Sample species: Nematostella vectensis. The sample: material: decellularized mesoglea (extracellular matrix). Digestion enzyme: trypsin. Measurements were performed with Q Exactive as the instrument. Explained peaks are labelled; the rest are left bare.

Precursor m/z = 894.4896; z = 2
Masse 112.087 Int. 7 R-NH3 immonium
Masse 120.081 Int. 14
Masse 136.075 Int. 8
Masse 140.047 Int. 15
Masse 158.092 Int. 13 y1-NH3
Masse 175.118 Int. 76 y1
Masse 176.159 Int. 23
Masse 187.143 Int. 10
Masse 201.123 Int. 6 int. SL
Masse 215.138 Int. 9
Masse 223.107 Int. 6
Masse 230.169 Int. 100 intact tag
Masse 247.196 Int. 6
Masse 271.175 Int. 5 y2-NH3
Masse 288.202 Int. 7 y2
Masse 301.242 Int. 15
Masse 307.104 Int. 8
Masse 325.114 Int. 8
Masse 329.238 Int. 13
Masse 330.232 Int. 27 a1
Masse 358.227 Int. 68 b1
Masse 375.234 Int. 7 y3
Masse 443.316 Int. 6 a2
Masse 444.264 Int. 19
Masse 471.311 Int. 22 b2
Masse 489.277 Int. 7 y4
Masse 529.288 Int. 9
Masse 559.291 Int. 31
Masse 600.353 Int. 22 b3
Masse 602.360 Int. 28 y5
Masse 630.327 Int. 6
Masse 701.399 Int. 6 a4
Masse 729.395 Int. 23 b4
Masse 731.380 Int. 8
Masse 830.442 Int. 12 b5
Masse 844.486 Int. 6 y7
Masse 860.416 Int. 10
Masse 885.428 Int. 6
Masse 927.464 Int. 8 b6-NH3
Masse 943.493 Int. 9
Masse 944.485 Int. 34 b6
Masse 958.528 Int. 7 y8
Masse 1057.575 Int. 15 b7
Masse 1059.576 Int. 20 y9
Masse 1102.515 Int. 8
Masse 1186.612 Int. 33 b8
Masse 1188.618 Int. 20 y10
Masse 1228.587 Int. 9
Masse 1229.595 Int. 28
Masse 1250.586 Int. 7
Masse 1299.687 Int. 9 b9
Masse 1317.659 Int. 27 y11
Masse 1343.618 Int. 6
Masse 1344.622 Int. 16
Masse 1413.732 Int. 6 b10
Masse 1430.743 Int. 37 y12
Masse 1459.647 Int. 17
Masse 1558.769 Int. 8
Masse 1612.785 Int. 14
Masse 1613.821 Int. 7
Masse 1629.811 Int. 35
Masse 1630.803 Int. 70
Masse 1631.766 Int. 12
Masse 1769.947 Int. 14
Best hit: (tmt)-QLEETNIEINSLR, firm, 99%
PTMs: a TMT 6/10/11-plex tag on the N-terminus | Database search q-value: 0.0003 | Measured neutral mass: 1786.965 Da | Order not shown by the fragments: none